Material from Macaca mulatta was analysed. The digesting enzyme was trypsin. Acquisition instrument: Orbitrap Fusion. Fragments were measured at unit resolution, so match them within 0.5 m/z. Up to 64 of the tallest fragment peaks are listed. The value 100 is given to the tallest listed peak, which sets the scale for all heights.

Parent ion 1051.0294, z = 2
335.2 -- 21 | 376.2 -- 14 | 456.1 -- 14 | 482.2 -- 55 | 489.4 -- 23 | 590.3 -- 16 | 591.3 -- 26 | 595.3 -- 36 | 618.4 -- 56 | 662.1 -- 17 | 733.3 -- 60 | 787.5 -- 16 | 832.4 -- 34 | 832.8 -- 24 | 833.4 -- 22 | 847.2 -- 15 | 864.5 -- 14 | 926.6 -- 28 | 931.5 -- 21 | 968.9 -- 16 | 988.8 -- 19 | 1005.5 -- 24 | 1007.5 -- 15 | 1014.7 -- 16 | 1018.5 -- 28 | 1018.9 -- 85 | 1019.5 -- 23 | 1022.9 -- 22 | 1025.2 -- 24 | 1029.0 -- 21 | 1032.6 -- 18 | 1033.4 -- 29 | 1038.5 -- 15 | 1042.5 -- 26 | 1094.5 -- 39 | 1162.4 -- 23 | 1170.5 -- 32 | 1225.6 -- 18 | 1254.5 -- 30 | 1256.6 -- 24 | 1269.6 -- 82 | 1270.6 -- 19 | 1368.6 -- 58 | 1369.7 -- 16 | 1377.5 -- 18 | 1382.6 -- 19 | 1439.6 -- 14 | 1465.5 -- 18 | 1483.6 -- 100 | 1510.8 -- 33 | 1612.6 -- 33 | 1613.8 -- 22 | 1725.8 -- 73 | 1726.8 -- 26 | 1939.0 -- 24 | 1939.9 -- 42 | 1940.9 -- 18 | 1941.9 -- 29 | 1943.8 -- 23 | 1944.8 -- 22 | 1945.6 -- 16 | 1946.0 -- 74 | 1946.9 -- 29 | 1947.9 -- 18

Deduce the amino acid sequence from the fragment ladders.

In neutral form, the 2+ precursor at m/z 1051.0294 has a mass of 2100.044 Da.

y ions read from the C-terminal end; the starting point is water plus a proton (19.018):
y 591.3: +572.3 = a gap, left open
y 662.1: +70.8 = A
y 733.3: +71.2 = A
y 832.4: +99.1 = V
y 931.5: +99.1 = V
y 1094.5: +163.0 = Y
y 1254.5: +160.0 = C(+57.02)
y 1382.6: +128.1 = Q
y 1483.6: +101.0 = T
y 1612.6: +129.0 = E
y 1725.8: +113.2 = L/I
Interval from the last y ion to the full peptide (MH+): 375.3 = A with the terminal +304.21

b series, read from the N-terminus, starting from a proton (1.007):
b1 376.2: +375.2 = A with the terminal +304.21
b2 489.4: +113.2 = L/I
b3 618.4: +129.0 = E
b 1007.5: +389.1 = a gap, left open
b 1170.5: +163.0 = Y
b 1269.6: +99.1 = V
b 1368.6: +99.0 = V
b 1439.6: +71.0 = A
b 1510.8: +71.2 = A
The last b ion falls 572.2 short of MH+ minus water, which corresponds to a gap, left open

These steps get as far as (tmtpro)-ALETQC(cam)YVVAA[gap 572.3], leaving the gaps open. Any L could be I.

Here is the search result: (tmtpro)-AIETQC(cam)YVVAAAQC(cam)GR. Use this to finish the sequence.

572.3 Da is AQC(cam)GR, whose residues add up to 572.249.
The peptide's calculated mass is 2100.042 Da.

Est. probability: 99%
Annotated peaks:
- b_1, 376.2
- b_2, 489.4
- a_3, 590.3
- y_5, 591.3
- b_3, 618.4
- y_6, 662.1
- y_7, 733.3
- y_8, 832.4
- y_9, 931.5
- b_6, 1007.5
- y_10, 1094.5
- b_7, 1170.5
- y_11, 1254.5
- b_8, 1269.6
- b_8 iso1, 1270.6
- b_9, 1368.6
- b_9 iso1, 1369.7
- y_12, 1382.6
- b_10, 1439.6
- y_13, 1483.6
- b_11, 1510.8
- y_14, 1612.6
- y_15, 1725.8
- y_15 iso1, 1726.8